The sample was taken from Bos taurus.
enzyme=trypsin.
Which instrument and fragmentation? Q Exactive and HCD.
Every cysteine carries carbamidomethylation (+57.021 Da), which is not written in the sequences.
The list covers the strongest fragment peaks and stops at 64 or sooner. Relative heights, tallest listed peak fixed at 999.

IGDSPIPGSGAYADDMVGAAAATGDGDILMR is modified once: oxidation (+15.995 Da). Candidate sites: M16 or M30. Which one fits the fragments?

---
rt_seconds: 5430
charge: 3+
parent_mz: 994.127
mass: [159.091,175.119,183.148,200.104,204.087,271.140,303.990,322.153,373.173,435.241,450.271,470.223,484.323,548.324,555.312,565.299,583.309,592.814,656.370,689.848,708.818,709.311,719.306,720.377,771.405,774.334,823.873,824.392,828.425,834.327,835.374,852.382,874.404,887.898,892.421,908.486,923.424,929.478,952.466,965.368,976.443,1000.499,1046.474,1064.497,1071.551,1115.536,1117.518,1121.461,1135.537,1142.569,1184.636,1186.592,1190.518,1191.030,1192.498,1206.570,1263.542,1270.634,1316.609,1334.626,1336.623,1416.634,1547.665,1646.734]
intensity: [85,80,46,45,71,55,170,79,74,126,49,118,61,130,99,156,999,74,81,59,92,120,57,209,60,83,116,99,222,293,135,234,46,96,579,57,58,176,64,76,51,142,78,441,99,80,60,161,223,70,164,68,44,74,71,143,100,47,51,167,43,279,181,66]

Putting the modification on M30 matches y8 at 892.421, y10 at 1064.497 and y11 at 1135.537; putting it on M16 does not. site: M30 | peptide: IGDSPIPGSGAYADDMVGAAAATGDGDILM(ox)R.

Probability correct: 0.99
Ion assignments:
175.12: y1
322.15: y2
435.24: y3
548.32: y4
720.38: y6
892.42: y8
1064.50: y10
1135.54: y11
1206.57: y12
1334.63: y14
373.17: b4
470.22: b5
583.31: b6
952.47: b11
1115.54: b12
1186.59: b13
1416.63: b15
1547.67: b16
1646.73: b17
484.32: y4-CH4SO
656.37: y6-CH4SO
828.43: y8-CH4SO
874.40: y8-H2O
976.44: y9-NH3
1000.50: y10-CH4SO
1046.47: y10-H2O
1117.52: y11-H2O
1270.63: y14-CH4SO
1316.61: y14-H2O
1190.52: y25-H2O^2
1191.03: y25-NH3^2
565.30: b6-H2O
555.31: a6
200.10: GAA internal
271.14: GAAA internal